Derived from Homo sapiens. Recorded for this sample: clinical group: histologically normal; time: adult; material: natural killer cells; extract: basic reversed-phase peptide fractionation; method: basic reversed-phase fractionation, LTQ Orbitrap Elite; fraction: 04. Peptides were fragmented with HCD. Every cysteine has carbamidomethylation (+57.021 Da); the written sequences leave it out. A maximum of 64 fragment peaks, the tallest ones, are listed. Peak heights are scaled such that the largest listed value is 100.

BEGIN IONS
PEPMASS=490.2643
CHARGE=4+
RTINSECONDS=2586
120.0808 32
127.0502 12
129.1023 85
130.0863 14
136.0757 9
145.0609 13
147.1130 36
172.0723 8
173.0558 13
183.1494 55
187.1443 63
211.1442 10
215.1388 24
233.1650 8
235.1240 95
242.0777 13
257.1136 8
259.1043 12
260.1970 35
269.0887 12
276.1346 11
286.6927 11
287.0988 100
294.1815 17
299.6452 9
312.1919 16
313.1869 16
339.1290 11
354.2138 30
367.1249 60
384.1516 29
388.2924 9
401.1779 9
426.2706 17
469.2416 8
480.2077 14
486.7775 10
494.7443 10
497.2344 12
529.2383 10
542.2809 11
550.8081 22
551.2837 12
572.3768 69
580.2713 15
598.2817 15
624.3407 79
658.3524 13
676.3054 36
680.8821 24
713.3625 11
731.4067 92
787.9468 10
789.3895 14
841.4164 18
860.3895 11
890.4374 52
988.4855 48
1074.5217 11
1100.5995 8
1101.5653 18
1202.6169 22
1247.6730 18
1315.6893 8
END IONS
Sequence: N[Deamidated]GNPITIFQERDPSKIK - high, 90%; or NGN[Deamidated]PITIFQERDPSKIK - very low, 10%
The fragments leave the site open.
Elemental formula: C86H140N24O28
Error: +0.6 ppm
Explained intensity: 70%
Bond coverage: 12 of 16
Protein match: Glyceraldehyde-3-phosphate dehydrogenase (GAPDH, P04406)
Residues the ladder does not order: N1-G2, E10-D12, P13-S14
Annotation (best match): 287.0988 = b3, 731.4067 = y12 2+, 129.1023 = y1-H2O, 624.3407 = y10 2+, 572.3768 = y5, 187.1443 = internal-IT-CO, 367.1249 = b4-NH3, 183.1494 = internal-PI-CO, 147.1130 = y1, 260.1970 = y2, 120.0808 = immonium F, 384.1516 = b4, 680.8821 = y11 2+, 215.1388 = internal-IT, 550.8081 = y9 2+, 841.4164 = b8-NH3, 1247.6730 = y10, 294.1815 = internal-PIT-H2O, 426.2706 = internal-PSKI, 313.1869 = internal-PSK, 312.1919 = internal-PIT, 580.2713 = b6-H2O, 598.2817 = b6, 130.0863 = y1-NH3, 480.2077 = b5-NH3, 173.0558 = b2, 145.0609 = a2, 259.1043 = a3, 497.2344 = b5, 269.0887 = b3-H2O, 286.6927 = y5 2+, 276.1346 = internal-FQ, 486.7775 = y8 2+, 529.2383 = internal-QERD, 211.1442 = internal-PI, 787.9468 = y13 2+, 388.2924 = y3, 401.1779 = internal-ERD, 172.0723 = internal-GN, 469.2416 = a5, 1100.5995 = y9